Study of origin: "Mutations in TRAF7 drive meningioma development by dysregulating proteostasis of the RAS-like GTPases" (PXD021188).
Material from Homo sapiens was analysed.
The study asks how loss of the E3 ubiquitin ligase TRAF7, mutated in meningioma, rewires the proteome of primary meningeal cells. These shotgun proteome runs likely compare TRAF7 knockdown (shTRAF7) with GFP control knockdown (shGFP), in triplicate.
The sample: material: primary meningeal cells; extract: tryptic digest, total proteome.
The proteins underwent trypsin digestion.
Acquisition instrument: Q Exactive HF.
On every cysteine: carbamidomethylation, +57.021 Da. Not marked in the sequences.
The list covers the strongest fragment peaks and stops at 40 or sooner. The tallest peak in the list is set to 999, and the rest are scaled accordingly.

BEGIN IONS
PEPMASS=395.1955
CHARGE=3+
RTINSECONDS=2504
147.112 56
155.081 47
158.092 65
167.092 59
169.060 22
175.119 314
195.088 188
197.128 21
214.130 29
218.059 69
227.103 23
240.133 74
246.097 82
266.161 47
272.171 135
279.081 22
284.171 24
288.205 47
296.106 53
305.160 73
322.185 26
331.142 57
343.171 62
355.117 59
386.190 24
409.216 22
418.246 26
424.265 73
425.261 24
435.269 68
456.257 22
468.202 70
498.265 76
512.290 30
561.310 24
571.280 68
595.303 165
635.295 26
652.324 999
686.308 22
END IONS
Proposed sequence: RGELDDPEPR (firm)
PTMs: none
Molecular formula: C48H78N16O19
Theoretical neutral mass: 1182.5629 Da
Precursor mass error: +1.5 ppm
Share of listed intensity explained: 23%
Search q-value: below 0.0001
Protein match: Eukaryotic elongation factor 2 kinase (EEF2K, O00418)
Location: 448-457
Taxon: Homo sapiens
Residues the ladder does not order: R1-G2, P7-E8
What each peak is: 175.119: y1, 272.171: y2, 498.265: y4, 214.130: b2, 343.171: b3, 456.257: b4, 571.280: b5, 686.308: b6, 158.092: y1-NH3